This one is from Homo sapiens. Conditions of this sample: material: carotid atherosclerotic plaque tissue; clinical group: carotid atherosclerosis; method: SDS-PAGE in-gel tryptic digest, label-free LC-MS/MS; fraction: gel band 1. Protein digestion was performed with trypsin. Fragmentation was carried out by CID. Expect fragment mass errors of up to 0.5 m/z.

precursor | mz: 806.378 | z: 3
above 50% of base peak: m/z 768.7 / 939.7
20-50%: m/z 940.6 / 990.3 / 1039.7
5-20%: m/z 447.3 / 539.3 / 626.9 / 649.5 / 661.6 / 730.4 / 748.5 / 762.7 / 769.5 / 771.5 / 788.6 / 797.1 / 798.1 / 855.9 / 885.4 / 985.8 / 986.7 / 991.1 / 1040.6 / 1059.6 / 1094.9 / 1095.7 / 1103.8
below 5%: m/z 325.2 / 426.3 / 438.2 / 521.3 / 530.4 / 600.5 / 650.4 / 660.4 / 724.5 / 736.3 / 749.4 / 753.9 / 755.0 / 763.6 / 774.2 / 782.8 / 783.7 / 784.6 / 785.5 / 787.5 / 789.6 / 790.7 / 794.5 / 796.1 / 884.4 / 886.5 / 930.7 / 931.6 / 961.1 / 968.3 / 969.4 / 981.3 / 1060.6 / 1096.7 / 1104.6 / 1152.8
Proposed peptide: IPQVTPADSGEYVC(+57.02)H(+15.99)VSNGAGSR
Chance of being right: 65%
Close rivals: none
Observed mass: 2416.112 Da
Identified fragments:
y5: 447.3
y16++: 855.9
y18++: 939.7
y19++: 990.3
y21++: 1103.8
y22++: 1152.8
y22+++: 768.7
b4: 438.2
b16++: 885.4
b18++: 985.8
y8-NH3: 730.4